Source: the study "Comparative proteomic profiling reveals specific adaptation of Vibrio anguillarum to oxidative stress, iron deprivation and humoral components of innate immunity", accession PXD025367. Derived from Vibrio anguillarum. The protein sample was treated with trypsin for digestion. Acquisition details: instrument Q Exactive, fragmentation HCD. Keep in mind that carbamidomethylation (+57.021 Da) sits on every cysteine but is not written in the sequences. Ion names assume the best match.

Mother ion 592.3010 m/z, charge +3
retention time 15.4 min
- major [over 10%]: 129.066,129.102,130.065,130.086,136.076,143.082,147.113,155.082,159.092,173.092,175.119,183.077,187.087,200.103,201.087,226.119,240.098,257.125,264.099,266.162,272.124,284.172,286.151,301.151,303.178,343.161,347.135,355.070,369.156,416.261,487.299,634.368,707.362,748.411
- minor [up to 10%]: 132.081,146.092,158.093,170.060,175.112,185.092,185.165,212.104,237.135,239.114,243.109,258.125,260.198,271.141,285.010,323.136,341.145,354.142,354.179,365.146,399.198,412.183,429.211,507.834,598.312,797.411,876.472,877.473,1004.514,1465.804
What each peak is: internal AA = 143.08, y1-NH3 = 158.09, a2 = 173.09, y1 = 175.12, b2-H2O = 183.08, internal AQ = 200.10, b2 = 201.09, internal QN = 243.11, internal QQ = 257.13, internal AAQ = 271.14, b3 = 272.12, y2-NH3 = 286.15, internal QTA = 301.15, y2 = 303.18, b4 = 343.16, internal AAQQ = 399.20, y3 = 416.26, internal AQQT = 429.21, y4 = 487.30, y5 = 634.37, y6 = 748.41, y7 = 876.47
Match: AEAAQQTAQQNFAIQR 99%
Formula: C74H119N25O26
Monoisotopic mass: 1773.8758 Da
Precursor mass error: +3.0 ppm
Intensity explained: 54%
Cleavages seen: 10 of 15
Taxon: Vibrio anguillarum
Stretches of unproven order: A1-E2, Q5-Q9